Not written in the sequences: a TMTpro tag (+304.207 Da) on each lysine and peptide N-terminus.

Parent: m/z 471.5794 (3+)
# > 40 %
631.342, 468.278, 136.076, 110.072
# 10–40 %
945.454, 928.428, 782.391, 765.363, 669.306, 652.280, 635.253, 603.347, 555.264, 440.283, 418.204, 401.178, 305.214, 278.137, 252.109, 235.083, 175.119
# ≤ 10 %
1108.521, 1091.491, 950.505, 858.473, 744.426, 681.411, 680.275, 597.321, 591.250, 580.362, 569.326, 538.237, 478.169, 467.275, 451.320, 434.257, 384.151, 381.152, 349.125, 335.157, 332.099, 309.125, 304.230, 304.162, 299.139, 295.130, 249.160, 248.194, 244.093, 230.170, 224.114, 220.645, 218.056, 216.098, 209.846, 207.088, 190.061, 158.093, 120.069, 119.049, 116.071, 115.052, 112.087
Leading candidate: YYINHNER - 0.99
PTMs: only the fixed ones; Molecular formula: C57[13C]7H94N16[15N]2O18; Error: -0.4 ppm; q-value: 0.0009; Protein match: Pleckstrin homology domain-containing family A member 5 (PLEKHA5, Q9HAU0); Position in protein: 73-80; Protein's organism: Homo sapiens; Observed mass: 1411.716 Da
Peak identities: 175.119 = y1; 304.162 = y2; 418.204 = y3; 555.264 = y4; 278.137 = y4++; 669.306 = y5; 335.157 = y5++; 782.391 = y6; 945.454 = y7; 468.278 = b1; 631.342 = b2; 744.426 = b3; 858.473 = b4; 158.093 = y1-NH3; 401.178 = y3-NH3; 538.237 = y4-NH3; 652.280 = y5-NH3; 765.363 = y6-NH3; 928.428 = y7-NH3; 440.283 = a1; 603.347 = a2; 216.098 = internal-NE-CO; 224.114 = internal-NH-CO; 244.093 = internal-NE; 252.109 = internal-NH; 381.152 = internal-HNE; 110.072 = immonium H; 112.087 = immonium R-NH3; 136.076 = immonium Y; 305.214 = tag ion

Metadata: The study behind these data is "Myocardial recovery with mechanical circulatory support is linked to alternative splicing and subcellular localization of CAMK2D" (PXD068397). Taxon: Homo sapiens. Proteolytic enzyme: trypsin. Analysis was carried out on Q Exactive HF-X. The peak lists were processed by MaxQuant, which moves fragments of known charge to their 1+ m/z.